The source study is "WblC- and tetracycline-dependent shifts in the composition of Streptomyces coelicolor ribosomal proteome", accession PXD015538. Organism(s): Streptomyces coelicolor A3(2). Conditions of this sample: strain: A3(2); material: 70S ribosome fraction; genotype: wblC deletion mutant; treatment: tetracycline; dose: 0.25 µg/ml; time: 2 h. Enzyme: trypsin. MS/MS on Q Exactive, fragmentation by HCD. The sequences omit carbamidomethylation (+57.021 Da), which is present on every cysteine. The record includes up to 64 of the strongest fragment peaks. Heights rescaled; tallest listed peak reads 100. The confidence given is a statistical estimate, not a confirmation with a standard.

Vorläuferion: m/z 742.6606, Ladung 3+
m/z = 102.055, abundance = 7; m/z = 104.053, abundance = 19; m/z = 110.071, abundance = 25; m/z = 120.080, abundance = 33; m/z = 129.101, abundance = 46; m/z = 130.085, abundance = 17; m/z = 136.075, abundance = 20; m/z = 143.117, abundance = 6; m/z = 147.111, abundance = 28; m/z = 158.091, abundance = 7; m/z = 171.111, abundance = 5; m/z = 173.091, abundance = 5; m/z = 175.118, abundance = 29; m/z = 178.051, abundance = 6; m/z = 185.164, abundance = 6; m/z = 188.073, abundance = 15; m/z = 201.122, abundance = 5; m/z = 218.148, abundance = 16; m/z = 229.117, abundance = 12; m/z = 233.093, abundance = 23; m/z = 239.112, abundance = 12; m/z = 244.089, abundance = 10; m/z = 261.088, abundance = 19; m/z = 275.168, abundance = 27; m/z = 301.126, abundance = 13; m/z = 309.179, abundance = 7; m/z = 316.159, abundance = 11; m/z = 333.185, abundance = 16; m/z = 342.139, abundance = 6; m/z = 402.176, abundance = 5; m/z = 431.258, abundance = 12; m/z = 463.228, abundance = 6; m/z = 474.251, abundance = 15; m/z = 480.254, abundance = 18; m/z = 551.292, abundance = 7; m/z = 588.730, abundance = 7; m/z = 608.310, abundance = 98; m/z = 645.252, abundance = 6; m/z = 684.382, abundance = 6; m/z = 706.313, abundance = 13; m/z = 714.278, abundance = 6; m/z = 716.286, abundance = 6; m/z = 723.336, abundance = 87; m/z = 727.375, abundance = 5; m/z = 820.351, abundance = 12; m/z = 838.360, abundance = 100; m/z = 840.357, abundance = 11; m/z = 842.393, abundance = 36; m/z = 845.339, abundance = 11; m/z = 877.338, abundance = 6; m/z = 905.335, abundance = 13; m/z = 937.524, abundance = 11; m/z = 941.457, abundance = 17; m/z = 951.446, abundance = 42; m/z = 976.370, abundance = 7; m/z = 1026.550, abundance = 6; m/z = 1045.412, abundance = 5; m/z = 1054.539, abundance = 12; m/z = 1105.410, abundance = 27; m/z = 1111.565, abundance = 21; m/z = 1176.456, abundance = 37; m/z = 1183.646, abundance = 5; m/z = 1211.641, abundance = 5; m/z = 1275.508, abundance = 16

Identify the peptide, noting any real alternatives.
MENETHYAEAVIDN[Deamidated]GAFGTR (0.99)

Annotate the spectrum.
y8 = 838.360; y6 = 608.310; y7 = 723.336; y9 = 951.446; b10 = 1176.456; Imm-F = 120.080; y1 = 175.118; b9 = 1105.410; Imm-H = 110.071; a2 = 233.093; Imm-Y = 136.075; b2 = 261.088; Imm-M = 104.053; y4 = 480.254; b11 = 1275.508; y3 = 333.185; internal HY = 301.126; b7 = 905.335; y7-NH3 = 706.313; internal ID = 229.117; internal TH = 239.112; y8-H2O = 820.351; y3-NH3 = 316.159; internal EN = 244.089; b10 2+ = 588.730; y5 = 551.292; b8 = 976.370; y1-NH3 = 158.091; Imm-E = 102.055; internal AV-CO = 143.117; a7 = 877.338; y4-NH3 = 463.228; internal AV = 171.111; internal THY = 402.176; internal ID-CO = 201.122